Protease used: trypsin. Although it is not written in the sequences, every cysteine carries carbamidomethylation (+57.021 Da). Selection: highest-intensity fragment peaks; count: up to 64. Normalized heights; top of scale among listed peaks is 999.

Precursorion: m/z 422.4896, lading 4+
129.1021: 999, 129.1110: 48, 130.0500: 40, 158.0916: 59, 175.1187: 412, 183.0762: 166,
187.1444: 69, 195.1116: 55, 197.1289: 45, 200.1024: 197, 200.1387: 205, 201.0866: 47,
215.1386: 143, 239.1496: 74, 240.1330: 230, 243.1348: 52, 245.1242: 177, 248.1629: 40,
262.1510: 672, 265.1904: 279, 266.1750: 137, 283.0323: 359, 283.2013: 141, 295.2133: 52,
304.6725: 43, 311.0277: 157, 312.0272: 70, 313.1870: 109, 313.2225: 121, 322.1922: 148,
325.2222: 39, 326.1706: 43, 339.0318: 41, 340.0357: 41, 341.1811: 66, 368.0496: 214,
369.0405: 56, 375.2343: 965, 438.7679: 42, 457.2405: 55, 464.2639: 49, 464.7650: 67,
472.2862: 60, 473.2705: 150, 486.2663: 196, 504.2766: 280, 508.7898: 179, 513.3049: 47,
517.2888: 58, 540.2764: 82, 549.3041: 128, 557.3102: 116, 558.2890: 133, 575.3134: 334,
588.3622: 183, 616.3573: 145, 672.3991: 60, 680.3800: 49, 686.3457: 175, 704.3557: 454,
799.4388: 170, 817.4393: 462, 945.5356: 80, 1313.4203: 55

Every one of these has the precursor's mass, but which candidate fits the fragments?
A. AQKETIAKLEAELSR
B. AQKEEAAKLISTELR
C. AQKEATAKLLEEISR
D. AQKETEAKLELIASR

It's A: AQKETIAKLEAELSR.

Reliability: almost certain, 99%
Explained peaks: 175.1187 y1 | 262.1510 y2 | 375.2343 y3 | 504.2766 y4 | 575.3134 y5 | 704.3557 y6 | 817.4393 y7 | 945.5356 y8 | 473.2705 y8++ | 508.7898 y9++ | 680.3800 y12++ | 200.1024 b2 | 457.2405 b4 | 558.2890 b5 | 158.0916 y1-NH3 | 245.1242 y2-NH3 | 486.2663 y4-H2O | 686.3457 y6-H2O | 464.2639 y8-H2O++ | 183.0762 b2-NH3 | 540.2764 b5-H2O | 187.1444 internal TI-CO | 197.1289 internal TI-H2O | 200.1387 internal AK | 201.0866 internal EA | 215.1386 internal TI | 243.1348 internal LE | 313.2225 internal IAK